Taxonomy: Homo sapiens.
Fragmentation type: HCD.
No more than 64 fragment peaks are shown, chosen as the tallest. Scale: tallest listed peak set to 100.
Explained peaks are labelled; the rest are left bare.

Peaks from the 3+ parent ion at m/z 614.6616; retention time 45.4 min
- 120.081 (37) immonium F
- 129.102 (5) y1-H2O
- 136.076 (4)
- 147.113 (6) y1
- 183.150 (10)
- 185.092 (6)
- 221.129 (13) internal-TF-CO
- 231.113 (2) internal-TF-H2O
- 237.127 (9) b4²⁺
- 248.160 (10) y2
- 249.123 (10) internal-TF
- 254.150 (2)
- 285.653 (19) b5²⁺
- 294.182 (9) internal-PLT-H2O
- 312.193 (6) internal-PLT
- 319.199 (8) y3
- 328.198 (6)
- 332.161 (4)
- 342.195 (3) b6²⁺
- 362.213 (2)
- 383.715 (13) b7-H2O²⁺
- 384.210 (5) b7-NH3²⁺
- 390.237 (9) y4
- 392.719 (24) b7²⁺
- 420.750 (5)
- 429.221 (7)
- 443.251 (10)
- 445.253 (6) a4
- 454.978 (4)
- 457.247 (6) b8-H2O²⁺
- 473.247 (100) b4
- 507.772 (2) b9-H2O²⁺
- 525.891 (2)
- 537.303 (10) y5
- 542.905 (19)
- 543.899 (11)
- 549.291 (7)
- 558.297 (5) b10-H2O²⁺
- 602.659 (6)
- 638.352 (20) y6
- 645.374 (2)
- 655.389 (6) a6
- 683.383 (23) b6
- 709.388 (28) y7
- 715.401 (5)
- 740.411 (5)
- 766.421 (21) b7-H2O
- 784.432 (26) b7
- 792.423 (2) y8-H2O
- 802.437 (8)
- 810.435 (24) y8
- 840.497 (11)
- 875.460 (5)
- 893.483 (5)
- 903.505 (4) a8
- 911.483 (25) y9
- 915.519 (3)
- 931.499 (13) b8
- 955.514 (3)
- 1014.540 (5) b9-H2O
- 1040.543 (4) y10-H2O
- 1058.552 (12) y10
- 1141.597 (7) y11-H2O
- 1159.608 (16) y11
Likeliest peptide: RSTQPLTFTTATFAATK - near certain
Mods: none; Elemental formula: C82H132N22O26; Theoretical neutral mass: 1840.9683 Da; Explained intensity: 79%; Bond coverage: 13 of 16; Protein match: Protein Tob1 (TOB1, P50616); Taxon: Homo sapiens; Precursor neutral mass: 1840.963 Da; Order not shown by the fragments: R1-Q4